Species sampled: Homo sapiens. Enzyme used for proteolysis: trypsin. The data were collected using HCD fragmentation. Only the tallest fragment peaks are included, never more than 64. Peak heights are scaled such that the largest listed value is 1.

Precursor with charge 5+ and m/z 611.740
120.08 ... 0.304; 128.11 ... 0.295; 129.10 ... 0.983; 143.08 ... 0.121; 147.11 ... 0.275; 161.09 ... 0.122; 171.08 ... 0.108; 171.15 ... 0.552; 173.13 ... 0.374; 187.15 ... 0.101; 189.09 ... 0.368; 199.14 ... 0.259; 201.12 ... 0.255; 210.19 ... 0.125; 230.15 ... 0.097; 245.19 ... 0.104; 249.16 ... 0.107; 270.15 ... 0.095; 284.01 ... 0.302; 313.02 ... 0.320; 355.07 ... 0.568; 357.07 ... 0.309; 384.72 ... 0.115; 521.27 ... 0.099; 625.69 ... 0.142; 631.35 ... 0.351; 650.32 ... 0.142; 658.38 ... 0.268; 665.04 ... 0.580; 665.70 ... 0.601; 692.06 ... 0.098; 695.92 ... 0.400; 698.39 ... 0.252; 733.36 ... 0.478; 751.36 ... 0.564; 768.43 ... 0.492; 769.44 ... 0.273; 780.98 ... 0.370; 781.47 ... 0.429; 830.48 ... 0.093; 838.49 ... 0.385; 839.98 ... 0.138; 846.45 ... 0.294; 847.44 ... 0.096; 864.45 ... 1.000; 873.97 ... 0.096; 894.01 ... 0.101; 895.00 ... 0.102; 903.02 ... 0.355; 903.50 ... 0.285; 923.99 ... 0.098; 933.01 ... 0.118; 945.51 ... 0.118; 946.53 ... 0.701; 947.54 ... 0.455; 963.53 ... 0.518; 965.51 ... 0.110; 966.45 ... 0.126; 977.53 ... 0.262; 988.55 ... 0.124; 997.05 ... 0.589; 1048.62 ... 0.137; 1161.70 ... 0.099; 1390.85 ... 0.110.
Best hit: KSTGFETLVVTSEDGITKIMFNRPKKK
How sure: firm, 99%
Modified residues: none; Formula: C136H228N36O41S; Monoisotopic mass: 3053.6583 Da; Bonds covered: 14 of 26; From protein: Enoyl-CoA delta isomerase 2 (ECI2, O75521); Neutral mass: 3053.664 Da; Order not fixed by the main ion series: K1-F5, G15-I16, T17-K18, M20-K26
Interpreted peaks:
  120.08 imm(F)
  129.10 y1-H2O
  147.11 y1
  161.09 internal ST-CO
  171.08 internal ST-H2O
  171.15 internal VV-CO
  173.13 internal VT-CO
  189.09 internal ST
  199.14 internal VV
  201.12 internal VT
  230.15 internal TK
  521.27 b5
  631.35 y16^3
  650.32 b6
  665.04 y17^3
  695.92 y11^2
  733.36 b7-H2O
  751.36 b7
  780.98 y13^2
  781.47 y13^2 isotope
  838.49 y14^2
  846.45 b8-H2O
  847.44 b8-NH3
  864.45 b8
  894.01 y15-H2O^2
  903.02 y15^2
  945.51 b9-H2O
  946.53 y16^2
  963.53 b9
  988.55 y17-NH3^2
  997.05 y17^2
  1048.62 y8
  1161.70 y9
  1390.85 y11